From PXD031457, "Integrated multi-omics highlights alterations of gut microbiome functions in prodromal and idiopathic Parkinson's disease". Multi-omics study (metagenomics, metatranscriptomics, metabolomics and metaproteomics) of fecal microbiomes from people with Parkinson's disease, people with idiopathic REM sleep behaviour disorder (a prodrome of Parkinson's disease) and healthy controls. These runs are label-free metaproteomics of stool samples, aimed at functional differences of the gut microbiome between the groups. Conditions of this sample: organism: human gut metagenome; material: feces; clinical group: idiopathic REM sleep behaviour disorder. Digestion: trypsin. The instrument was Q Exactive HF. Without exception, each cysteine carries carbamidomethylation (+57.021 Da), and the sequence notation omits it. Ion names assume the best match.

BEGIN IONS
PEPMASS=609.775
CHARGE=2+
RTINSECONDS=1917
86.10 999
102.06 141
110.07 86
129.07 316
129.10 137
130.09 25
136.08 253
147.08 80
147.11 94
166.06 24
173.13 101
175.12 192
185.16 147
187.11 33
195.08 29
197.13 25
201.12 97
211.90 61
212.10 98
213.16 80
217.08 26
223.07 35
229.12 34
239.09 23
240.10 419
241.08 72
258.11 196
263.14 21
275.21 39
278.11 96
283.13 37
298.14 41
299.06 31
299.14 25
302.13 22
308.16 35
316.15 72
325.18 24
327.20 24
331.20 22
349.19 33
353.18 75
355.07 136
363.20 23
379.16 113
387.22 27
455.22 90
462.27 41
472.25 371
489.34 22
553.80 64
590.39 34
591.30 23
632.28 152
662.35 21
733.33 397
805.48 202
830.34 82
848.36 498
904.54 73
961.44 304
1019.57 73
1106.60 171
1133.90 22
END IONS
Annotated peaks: {"86.10": "imm L/I", "848.36": "y7", "240.10": "b2-18", "733.33": "y6", "472.25": "y4", "961.44": "y8", "258.11": "b2", "175.12": "y1", "632.28": "y5", "102.06": "a1", "201.12": "int(ID-28)", "455.22": "y4-17", "830.34": "y7-18", "353.18": "b3-18", "241.08": "b2-17", "298.14": "int(PAT[Formyl])", "229.12": "int(ID)", "217.08": "int(DT)"}
Peptide call: EQIDTCPAT[Formyl]R
Est. probability: 85%
Alternative assignments: none found
Elemental formula: C48H79N15O20S; Backbone bonds with an ion: 6 of 9; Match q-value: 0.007; Observed mass: 1217.535 Da; Residues whose order the peaks leave open: E1-Q2, P7-T9